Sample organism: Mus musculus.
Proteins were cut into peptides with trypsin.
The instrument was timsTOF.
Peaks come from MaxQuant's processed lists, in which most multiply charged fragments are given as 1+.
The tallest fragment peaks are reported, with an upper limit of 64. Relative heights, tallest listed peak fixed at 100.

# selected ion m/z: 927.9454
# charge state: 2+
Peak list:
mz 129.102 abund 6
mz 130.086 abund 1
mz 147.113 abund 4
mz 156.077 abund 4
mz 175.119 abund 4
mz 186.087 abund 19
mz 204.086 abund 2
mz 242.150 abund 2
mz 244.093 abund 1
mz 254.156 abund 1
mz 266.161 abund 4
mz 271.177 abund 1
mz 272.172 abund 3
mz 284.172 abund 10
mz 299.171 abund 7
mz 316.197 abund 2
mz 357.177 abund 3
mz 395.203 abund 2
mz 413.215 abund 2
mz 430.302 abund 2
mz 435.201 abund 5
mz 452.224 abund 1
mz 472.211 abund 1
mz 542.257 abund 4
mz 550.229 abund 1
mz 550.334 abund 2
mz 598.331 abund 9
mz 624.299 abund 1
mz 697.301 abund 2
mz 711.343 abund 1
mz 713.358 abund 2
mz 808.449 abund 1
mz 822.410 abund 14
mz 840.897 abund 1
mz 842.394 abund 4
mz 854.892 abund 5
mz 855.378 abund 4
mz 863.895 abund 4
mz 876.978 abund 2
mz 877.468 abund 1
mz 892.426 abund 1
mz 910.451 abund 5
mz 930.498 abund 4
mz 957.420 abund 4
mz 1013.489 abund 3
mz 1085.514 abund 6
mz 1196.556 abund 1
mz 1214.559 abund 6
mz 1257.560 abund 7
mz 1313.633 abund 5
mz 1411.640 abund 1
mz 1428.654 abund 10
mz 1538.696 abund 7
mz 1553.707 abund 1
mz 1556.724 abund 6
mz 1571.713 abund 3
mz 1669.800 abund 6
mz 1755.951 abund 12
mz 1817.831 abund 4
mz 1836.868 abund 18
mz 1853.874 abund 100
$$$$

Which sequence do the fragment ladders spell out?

The precursor sits at m/z 927.9454 with charge 2+, so the neutral mass is 1853.876 Da.

Starting from water plus a proton (19.018), the y series reads from the C-terminus:
y1 147.113: +128.095 = K
y2 284.172: +137.059 = H
y3 413.215: +129.043 = E
y5 598.331: +185.116 = possibly G + K (order not shown)
y6 713.358: +115.027 = D
y7 842.394: +129.036 = E
y8 957.420: +115.026 = D
y9 1085.514: +128.094 = K
y10 1214.559: +129.045 = E
y11 1313.633: +99.074 = V
y12 1428.654: +115.021 = D
y13 1556.724: +128.070 = Q
y14 1669.800: +113.076 = L/I
Delta mass, final y ion to intact peptide (MH+): 185.08 = possibly A + N, or G + Q (order not shown)

b series, read from the N-terminus, beginning at a proton (1.007):
b2 186.087: +185.080 = possibly A + N, or G + Q (order not shown)
b3 299.171: +113.084 = L/I
b5 542.257: +243.086 = possibly D + Q, or E + N, or G + W (order not shown)
b 1013.489: +471.232 = a stretch that the mass alone does not identify
b 1257.560: +244.071 = possibly D + E, or M(+15.99) + P (order not shown)
b 1571.713: +314.153 = possibly Q + W (order not shown)
Difference between MH+ less water and the last b ion: 265.16 = possibly H + K (order not shown)

Together the steps give <gap 185.080>LQDVEKDED<gap 185.116>EHK, with each open stretch written as its mass. Mass does not tell L from I, so L stands for either.

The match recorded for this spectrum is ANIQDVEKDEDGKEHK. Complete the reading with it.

- AN: calculated 185.080, observed 185.080
- GK: calculated 185.116, observed 185.116
The whole peptide comes to 1853.876 Da, against 1853.876 measured.

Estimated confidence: 99%
Fragment matches: {"y1-H2O": 129.102, "y1-NH3": 130.086, "y1": 147.113, "b2": 186.087, "y2-H2O": 266.161, "a3": 271.177, "y2": 284.172, "b3": 299.171, "int(IQD)": 357.177, "y3-H2O": 395.203, "y3": 413.215, "int(GKEH)": 452.224, "b5": 542.257, "y5": 598.331, "b6-NH3": 624.299, "y6": 713.358, "y7": 842.394, "b15++": 854.892, "y15++": 892.426, "y8": 957.420, "b9": 1013.489, "y9": 1085.514, "y10-H2O": 1196.556, "y10": 1214.559, "b11": 1257.560, "y11": 1313.633, "y12-NH3": 1411.640, "y12": 1428.654, "y13-H2O": 1538.696, "b14-H2O": 1553.707, "y13": 1556.724, "b14": 1571.713, "y14": 1669.800}